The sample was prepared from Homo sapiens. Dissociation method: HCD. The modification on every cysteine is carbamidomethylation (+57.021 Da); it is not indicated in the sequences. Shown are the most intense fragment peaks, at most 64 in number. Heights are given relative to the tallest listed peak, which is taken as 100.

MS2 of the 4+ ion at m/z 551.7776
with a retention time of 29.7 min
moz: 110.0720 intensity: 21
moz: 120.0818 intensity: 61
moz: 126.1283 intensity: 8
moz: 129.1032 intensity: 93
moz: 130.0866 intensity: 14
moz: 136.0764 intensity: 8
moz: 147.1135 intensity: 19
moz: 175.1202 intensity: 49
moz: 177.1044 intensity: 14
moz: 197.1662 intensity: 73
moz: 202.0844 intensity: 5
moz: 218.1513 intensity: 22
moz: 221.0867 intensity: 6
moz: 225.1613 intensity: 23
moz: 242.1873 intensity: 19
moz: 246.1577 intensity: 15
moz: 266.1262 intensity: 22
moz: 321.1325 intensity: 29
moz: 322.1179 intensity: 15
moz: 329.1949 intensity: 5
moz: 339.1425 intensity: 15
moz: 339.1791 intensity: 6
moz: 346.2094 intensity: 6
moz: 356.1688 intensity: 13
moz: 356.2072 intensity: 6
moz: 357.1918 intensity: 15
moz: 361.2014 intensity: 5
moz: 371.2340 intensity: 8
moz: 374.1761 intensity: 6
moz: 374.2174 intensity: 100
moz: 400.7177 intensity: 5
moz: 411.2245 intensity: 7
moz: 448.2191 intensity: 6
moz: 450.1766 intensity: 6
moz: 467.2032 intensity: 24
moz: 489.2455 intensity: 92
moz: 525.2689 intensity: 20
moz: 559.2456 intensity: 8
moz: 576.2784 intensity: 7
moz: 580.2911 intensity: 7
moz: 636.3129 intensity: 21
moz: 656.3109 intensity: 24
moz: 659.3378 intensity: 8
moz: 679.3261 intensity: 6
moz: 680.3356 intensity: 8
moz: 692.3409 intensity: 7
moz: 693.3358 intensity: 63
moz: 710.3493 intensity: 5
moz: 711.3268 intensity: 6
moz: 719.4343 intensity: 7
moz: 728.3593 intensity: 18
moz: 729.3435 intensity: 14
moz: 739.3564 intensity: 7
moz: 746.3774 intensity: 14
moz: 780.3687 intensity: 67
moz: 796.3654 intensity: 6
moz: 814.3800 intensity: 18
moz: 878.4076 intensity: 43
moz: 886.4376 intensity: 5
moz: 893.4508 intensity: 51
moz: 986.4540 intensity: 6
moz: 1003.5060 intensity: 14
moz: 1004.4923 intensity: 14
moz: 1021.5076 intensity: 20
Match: LKESSNSVSNHQLSGFDQAR
Posterior probability: 99%
Elemental formula: C91H146N30O34
Mass error: +8.8 ppm
Protein match: HBS1-like protein (HBS1L, Q9Y450)
Residues: 61-80
Precursor neutral mass: 2203.081 Da
Residues whose order the peaks leave open: L1-K2, S4-N6, S9-H11
Interpreted peaks: 110.0720: Imm-H | 120.0818: Imm-F | 175.1202: y(1) | 202.0844: SN internal | 225.1613: b(2)-NH3 | 242.1873: b(2) | 246.1577: y(2) | 266.1262: HQ internal | 321.1325: SNH-H2O internal | 339.1425: SNH internal | 356.2072: y(3)-H2O | 357.1918: y(3)-NH3 | 371.2340: b(3) | 374.2174: y(3) | 467.2032: SNHQ internal | 489.2455: y(4) | 636.3129: y(5) | 659.3378: b(6) | 680.3356: y(12)++ | 693.3358: y(6) | 728.3593: b(7)-H2O | 729.3435: b(7)-NH3 | 746.3774: b(7) | 780.3687: y(7) | 893.4508: y(8) | 1003.5060: y(9)-H2O | 1004.4923: y(9)-NH3 | 1021.5076: y(9)